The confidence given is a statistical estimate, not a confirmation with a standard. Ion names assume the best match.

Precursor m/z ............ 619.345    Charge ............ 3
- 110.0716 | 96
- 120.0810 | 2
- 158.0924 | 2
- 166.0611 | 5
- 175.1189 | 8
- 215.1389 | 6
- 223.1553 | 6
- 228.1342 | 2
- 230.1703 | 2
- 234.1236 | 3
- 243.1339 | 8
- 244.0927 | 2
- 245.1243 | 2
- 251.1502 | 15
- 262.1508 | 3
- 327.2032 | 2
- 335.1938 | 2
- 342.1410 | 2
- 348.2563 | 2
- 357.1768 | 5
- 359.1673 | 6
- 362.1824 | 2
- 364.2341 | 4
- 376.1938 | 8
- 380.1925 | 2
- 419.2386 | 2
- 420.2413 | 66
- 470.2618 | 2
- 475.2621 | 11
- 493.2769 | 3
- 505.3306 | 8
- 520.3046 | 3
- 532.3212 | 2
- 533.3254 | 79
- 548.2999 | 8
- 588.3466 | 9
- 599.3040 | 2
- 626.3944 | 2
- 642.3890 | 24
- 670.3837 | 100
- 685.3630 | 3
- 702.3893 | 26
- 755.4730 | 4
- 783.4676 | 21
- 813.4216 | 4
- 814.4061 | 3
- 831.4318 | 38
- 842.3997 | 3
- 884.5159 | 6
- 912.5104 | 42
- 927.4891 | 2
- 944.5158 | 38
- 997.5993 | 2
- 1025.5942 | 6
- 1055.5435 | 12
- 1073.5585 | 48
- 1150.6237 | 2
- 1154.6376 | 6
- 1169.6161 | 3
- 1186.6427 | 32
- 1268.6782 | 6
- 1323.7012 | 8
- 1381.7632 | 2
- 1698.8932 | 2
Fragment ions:
y1 +R	175.1189
y2 +S	262.1508
y3 +N	376.1938
y4 +V	475.2621
y5 +L	588.3466
y6 +N	702.3893
y7 +E	831.4318
y8 +I	944.5158
y9 +E	1073.5585
y10 +L	1186.6427
y11 +H	1323.7012
b1 +(+304.21)-D	420.2413
b2 +I	533.3254
b3 +H	670.3837
b4 +L	783.4676
b5 +E	912.5104
b6 +I	1025.5942
b7 +E	1154.6376
b8 +N	1268.6782
b9 +L	1381.7632
y1-NH3	158.0924
y2-NH3	245.1243
y3-NH3	359.1673
y6-NH3	685.3630
y7-H2O	813.4216
y7-NH3	814.4061
y8-NH3	927.4891
y9-H2O	1055.5435
y10-NH3	1169.6161
a2	505.3306
a3	642.3890
a4	755.4730
a5	884.5159
a6	997.5993
internal LE-CO	215.1389
internal IH-CO	223.1553
internal NL	228.1342
internal LE	243.1339
internal EN	244.0927
internal IH	251.1502
internal NLV	327.2032
internal IEN	357.1768
internal HLE-H2O	362.1824
internal IHL	364.2341
internal HLE	380.1925
internal IENL	470.2618
internal IHLE	493.2769
imm. H	110.0716
Candidate: (+304.21)-DIHLEIENLVNSR - 0.99
Mods: a TMTpro tag on the N-terminus
Intensity explained: 95%
Backbone bonds with an ion: 12 of 12
Protein: F-actin-monooxygenase MICAL3-like (LOC103048923, A0A9F5IF36)
Taxon: Python bivittatus
Neutral mass: 1855.013 Da
Stretches of unproven order: none

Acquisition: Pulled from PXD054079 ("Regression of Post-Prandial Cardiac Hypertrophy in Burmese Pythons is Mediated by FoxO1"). Organism of origin: Python bivittatus. Experimental condition: material: heart ventricle tissue; mixed: pooled feeding timepoints (TMT multiplex). enzyme=trypsin. Instrument for these spectra: Q Exactive HF-X. Multiply charged fragments may be listed at their singly charged m/z, since the data were charge-deconvoluted.